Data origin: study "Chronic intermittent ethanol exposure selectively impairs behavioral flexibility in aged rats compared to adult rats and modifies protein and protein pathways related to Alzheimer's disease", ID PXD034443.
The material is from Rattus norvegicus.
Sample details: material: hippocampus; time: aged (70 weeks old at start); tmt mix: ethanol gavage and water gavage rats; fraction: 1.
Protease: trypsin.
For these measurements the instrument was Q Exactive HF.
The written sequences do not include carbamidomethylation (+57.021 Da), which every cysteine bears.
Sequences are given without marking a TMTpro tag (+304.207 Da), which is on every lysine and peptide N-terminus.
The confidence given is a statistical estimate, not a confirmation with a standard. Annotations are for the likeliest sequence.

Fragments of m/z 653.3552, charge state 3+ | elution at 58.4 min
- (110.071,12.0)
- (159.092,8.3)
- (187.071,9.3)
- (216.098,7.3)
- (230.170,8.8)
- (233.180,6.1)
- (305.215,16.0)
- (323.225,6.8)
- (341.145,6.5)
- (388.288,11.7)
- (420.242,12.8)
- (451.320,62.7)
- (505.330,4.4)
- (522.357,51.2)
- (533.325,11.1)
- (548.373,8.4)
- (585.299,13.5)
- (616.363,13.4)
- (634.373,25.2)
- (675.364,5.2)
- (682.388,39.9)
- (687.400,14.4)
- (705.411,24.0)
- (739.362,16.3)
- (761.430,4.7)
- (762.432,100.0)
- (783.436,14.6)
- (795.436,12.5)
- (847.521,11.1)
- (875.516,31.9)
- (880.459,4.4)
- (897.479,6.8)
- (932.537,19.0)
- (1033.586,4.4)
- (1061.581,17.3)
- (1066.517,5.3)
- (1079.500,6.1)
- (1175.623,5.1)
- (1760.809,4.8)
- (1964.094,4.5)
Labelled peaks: y1 = 451.320, y2 = 522.357, y3 = 682.388, y4 = 783.436, y5 = 897.479, b1 = 420.242, b2 = 533.325, b3 = 634.373, b4 = 705.411, b5 = 762.432, b6 = 875.516, b7 = 932.537, b8 = 1061.581, b9 = 1175.623, y5-NH3 = 880.459, y7-NH3 = 1066.517, b3-H2O = 616.363, b4-H2O = 687.400, a2 = 505.330, a6 = 847.521, a8 = 1033.586, GE internal = 187.071, NT internal = 216.098, intact tag = 305.215
Possible peptides: {"DLTAGLGENTCAK": 0.99}
Modified residues: only the fixed ones
Chemical formula: C70[13C]14H142N18[15N]4O28S
Intensity explained: 79%
Protein match: E3 ubiquitin-protein ligase (Ubr3, D4A7F0)
Location: 275-287
Stretches of unproven order: none